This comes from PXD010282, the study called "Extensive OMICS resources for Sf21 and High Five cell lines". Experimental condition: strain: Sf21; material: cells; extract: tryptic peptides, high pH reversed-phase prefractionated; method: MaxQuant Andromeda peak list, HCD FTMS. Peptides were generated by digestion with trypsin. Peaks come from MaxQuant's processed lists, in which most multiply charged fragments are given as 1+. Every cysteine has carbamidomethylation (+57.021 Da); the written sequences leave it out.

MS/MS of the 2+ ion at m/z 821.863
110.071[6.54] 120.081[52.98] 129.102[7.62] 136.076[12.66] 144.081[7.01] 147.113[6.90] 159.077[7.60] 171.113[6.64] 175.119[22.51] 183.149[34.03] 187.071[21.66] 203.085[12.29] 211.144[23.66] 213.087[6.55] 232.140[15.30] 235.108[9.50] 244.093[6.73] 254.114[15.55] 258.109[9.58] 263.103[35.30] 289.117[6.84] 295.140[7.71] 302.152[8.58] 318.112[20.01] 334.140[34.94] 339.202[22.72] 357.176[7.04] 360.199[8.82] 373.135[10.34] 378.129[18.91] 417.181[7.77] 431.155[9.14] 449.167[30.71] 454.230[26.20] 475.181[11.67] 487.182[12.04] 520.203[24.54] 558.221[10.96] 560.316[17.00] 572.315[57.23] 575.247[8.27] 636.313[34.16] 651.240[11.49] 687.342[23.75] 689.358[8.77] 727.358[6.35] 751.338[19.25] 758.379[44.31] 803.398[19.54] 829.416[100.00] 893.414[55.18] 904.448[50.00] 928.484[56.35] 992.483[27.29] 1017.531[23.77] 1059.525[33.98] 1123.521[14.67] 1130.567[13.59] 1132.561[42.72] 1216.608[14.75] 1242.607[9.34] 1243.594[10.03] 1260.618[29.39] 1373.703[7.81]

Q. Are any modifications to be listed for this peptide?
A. Yes, this peptide has oxidation on M14.

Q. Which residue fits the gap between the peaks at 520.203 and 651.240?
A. Gap 131.037: methionine (M), residue mass 131.040.

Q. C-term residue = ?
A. Arginine, written R.

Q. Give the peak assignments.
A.
m/z 120.081: imm. F
m/z 159.077: a2
m/z 175.119: y1
m/z 187.071: b2
m/z 232.140: y2
m/z 244.093: ADG internal
m/z 258.109: AAD internal
m/z 302.152: AMV internal
m/z 318.112: DAM internal
m/z 334.140: b3
m/z 357.176: VAAD internal
m/z 378.129: DFD internal
m/z 417.181: DAMV internal
m/z 431.155: b4-H2O
m/z 449.167: b4
m/z 520.203: b5
m/z 572.315: y6-CH4SO
m/z 636.313: y6
m/z 651.240: b6
m/z 687.342: y7-CH4SO
m/z 751.338: y7
m/z 758.379: y8-CH4SO
m/z 829.416: y9-CH4SO
m/z 893.414: y9
m/z 928.484: y10-CH4SO
m/z 992.483: y10
m/z 1059.525: y11-CH4SO
m/z 1123.521: y11
m/z 1130.567: y12-CH4SO

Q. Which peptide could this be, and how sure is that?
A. ADFDAMVAADGTVM[Oxidation]GR (confident)

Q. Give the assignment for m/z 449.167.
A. That peak, m/z 449.167, is b4: the first 4 residues (ADFD), charge 1+.